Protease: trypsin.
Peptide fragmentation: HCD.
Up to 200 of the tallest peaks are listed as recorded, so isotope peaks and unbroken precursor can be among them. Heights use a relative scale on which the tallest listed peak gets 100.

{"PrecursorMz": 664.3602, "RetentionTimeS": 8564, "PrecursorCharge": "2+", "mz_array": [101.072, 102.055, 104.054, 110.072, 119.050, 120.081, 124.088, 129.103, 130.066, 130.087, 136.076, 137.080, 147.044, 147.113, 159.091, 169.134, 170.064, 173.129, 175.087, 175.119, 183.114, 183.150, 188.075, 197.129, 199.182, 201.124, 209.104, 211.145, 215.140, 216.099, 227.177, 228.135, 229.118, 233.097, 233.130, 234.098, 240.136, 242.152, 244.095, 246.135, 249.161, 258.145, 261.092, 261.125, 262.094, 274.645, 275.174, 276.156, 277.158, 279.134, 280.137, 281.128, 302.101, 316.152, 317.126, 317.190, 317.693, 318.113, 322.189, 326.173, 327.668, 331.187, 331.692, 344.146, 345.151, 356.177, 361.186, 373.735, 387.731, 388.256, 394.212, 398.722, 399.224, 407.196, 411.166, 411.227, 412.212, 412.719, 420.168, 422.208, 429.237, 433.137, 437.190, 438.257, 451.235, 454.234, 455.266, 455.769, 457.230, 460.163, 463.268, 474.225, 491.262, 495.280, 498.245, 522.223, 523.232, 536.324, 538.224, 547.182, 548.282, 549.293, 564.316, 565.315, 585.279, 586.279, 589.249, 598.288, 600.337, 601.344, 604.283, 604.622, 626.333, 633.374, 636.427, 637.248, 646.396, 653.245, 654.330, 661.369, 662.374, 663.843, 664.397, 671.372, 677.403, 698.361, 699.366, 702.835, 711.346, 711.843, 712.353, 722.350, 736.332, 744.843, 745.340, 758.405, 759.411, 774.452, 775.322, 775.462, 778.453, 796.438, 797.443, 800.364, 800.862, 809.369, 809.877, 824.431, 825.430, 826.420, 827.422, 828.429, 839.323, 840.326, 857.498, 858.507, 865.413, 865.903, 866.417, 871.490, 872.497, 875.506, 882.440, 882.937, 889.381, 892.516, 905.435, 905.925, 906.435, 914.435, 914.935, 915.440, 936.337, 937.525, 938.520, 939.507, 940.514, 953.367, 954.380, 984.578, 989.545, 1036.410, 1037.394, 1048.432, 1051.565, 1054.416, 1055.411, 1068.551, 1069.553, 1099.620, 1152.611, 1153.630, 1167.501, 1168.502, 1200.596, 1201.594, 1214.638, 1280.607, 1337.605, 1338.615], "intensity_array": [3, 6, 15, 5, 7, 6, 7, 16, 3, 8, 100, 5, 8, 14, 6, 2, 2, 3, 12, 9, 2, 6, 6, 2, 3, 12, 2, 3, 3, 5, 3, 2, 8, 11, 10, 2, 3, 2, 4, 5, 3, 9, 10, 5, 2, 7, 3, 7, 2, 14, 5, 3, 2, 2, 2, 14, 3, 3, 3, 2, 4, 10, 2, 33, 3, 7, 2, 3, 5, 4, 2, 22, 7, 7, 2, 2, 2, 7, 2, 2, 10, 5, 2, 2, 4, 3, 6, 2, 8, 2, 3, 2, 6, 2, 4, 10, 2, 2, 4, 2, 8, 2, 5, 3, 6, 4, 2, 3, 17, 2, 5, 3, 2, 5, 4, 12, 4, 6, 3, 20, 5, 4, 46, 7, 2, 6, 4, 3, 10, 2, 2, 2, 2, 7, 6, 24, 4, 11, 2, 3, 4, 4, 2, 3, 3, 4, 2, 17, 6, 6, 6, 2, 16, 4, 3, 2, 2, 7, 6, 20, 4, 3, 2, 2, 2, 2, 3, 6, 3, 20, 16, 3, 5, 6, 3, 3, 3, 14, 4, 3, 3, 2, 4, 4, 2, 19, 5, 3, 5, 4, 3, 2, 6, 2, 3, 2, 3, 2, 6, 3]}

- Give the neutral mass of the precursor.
  A neutral mass of 1326.706 Da follows from (m/z − 1.00728) × 2.

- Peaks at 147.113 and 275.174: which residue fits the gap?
  The spacing comes out at 128.061. That corresponds to glutamine (Q), residue mass 128.059.

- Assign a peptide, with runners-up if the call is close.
  IDDILSAPDLQK
Confidence in the match: very high, 99%
Runners-up: none close

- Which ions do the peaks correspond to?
  imm Q = 101.072, y1-H2O = 129.103, y1-NH3 = 130.087, y1 = 147.113, a2 = 201.124, b2 = 229.118, y2-NH3 = 258.145, y2 = 275.174, a3 = 316.152, b3 = 344.146, b3+i = 345.151, y3 = 388.256, a4 = 429.237, b4 = 457.230, y5 = 600.337, y5+i = 601.344, y6 = 671.372, y7 = 758.405, y7+i = 759.411, y8 = 871.490, y8+i = 872.497, y9 = 984.578, y11 = 1214.638

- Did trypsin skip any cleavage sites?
  None were missed.

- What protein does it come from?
  Armadillo repeat-containing X-linked protein 1 (ARMCX1, Q9P291), residues 198 to 209.